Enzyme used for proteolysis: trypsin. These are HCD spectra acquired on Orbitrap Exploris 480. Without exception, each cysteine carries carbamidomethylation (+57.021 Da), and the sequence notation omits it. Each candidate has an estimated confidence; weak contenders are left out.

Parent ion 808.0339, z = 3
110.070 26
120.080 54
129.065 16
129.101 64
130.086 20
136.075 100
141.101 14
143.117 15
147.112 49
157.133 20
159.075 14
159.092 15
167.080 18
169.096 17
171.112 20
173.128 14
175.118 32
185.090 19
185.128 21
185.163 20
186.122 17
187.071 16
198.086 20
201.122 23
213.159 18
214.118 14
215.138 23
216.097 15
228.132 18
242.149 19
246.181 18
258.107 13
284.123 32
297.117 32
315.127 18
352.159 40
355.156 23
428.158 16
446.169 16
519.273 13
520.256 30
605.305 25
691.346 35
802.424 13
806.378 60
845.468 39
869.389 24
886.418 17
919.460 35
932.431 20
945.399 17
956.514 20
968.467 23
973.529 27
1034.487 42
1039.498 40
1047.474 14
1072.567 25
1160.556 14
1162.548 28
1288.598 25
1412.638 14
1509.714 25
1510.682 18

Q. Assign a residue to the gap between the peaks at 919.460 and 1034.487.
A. Gap of 115.027 observed, consistent with residue mass 115.027 for aspartate (D).

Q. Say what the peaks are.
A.
175.118 y1
691.346 y6
806.378 y7
919.460 y8
1034.487 y9
1162.548 y10
1412.638 y12
932.431 y17 2+
258.107 b2
315.127 b3
446.169 b4
297.117 b3-H2O
428.158 b4-H2O
284.123 int. PAD
136.075 Y immonium

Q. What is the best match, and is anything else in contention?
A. EQGMIPADAPSYQDIDACLTAR, probability 0.99